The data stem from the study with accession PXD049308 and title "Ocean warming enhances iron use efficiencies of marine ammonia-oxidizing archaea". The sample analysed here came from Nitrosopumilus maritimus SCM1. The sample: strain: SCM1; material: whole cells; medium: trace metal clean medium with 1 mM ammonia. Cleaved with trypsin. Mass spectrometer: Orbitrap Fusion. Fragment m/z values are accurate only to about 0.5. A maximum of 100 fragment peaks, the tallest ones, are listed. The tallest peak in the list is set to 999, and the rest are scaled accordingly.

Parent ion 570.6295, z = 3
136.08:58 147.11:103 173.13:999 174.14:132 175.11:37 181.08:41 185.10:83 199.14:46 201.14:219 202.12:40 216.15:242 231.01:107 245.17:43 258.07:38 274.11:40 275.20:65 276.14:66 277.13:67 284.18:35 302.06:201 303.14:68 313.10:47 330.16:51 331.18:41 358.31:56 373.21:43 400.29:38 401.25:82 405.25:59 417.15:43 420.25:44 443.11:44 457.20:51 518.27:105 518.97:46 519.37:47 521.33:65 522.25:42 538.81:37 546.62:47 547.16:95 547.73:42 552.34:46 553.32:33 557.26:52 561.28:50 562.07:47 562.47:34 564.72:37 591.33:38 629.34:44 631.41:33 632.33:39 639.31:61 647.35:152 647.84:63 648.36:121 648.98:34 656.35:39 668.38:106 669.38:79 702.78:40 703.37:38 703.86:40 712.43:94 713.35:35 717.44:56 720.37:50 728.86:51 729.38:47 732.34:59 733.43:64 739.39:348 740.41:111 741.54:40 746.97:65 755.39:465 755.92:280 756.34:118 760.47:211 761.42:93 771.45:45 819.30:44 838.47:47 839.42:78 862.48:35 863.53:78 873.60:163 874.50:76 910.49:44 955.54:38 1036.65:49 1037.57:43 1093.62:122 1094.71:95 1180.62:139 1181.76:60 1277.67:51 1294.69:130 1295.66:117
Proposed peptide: SISQNSGYIIENEKK
How sure: firm
Alternative assignments: none close
Mods: none
Monoisotopic mass: 1708.8632 Da
Precursor mass error: +2.0 ppm
Intensity explained: 43%
Backbone bonds with an ion: 11 of 14
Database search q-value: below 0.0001
Source protein: SMC domain protein (Nmar_1213, A9A5V4)
Residues: 91-105
Neutral mass: 1708.867 Da
Order not fixed by the main ion series: S1-I2, S3-Q4, N12-E13
Identified fragments: immonium Y 136.08, y1 147.11, a2 173.13, b2 201.14, y2 275.20, y4 518.27, y8²⁺ 518.97, y9²⁺ 547.16, y5-H2O 629.34, y5 647.35, y11²⁺ 647.84, b7-H2O 656.35, y13²⁺ 755.39, y6 760.47, y6 iso1 761.42, y7 873.60, y7 iso1 874.50, y8 1036.65, y9 1093.62, y9 iso1 1094.71, y10 1180.62, y10 iso1 1181.76, y11 1294.69, y11 iso1 1295.66